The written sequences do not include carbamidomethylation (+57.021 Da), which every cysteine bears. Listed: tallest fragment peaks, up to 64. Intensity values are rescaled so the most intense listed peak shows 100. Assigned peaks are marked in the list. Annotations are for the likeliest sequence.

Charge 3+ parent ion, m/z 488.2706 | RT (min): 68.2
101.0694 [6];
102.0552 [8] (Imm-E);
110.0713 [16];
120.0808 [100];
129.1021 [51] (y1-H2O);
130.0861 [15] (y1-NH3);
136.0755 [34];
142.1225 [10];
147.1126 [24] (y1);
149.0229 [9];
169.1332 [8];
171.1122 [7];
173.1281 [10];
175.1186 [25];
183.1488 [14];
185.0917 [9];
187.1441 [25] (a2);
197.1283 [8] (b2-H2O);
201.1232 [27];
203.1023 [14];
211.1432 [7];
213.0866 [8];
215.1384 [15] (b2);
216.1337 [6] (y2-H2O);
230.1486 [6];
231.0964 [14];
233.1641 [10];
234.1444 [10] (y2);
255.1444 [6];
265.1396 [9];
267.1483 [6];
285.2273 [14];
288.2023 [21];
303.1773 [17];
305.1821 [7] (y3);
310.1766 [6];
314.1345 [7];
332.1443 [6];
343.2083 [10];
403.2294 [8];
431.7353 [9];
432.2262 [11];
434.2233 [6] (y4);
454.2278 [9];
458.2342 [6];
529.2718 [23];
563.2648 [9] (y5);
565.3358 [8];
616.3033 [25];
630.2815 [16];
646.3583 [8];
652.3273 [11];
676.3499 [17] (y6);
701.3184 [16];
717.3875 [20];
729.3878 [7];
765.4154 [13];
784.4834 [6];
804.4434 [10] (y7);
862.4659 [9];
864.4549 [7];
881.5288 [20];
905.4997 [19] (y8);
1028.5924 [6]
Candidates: {"LTETLTKLEEASK": 0.99}
Molecular formula: C63H111N15O24
Monoisotopic mass: 1461.7926 Da
Mass error: -1.8 ppm
Explained intensity: 25%
Bond coverage: 9 of 12
Neutral mass: 1461.790 Da
Order not shown by the fragments: L1-T2, E3-L5

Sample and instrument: Derived from Schistosoma mansoni. Experimental condition: material: male posterior third (back end); time: adult, 45 days after mouse infection; sex: male. Proteins were proteolysed with trypsin.